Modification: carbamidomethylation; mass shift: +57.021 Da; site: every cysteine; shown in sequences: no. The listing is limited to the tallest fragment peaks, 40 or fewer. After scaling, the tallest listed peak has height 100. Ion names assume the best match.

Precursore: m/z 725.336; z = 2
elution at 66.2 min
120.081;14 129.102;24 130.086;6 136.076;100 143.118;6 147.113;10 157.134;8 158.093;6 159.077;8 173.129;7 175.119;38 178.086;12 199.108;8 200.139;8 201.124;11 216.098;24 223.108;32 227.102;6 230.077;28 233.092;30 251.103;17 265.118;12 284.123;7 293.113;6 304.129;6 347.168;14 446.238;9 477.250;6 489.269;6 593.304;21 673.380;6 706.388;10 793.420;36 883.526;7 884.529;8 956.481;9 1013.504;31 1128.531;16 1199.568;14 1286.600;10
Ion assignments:
175.12	y(1)
347.17	y(3)
446.24	y(4)
593.30	y(5)
706.39	y(6)
793.42	y(7)
956.48	y(8)
1013.50	y(9)
1128.53	y(10)
1199.57	y(11)
1286.60	y(12)
251.10	b(2)
158.09	y(1)-17
233.09	b(2)-18
304.13	b(3)-18
223.11	a(2)
159.08	internal-SA
173.13	internal-SI-28
201.12	internal-SI
120.08	imm F
136.08	imm Y
Putative IDs:
1) YSADGYSIFVGDR, very strong
Chemical formula: C65H92N16O22 | Monoisotopic mass: 1448.6572 Da | Share of listed intensity explained: 69% | Bond coverage: 11 of 12 | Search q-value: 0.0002 | From protein: Methyl-accepting chemotaxis protein (TDE_0484, Q73QF9) | Protein positions: 123-135 | Protein's organism: Treponema denticola

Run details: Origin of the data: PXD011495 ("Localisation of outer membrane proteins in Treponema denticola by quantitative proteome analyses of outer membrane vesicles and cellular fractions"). The sample material stems from Treponema denticola ATCC 35405. Digestion was done with trypsin. Note that the instrument was Q Exactive.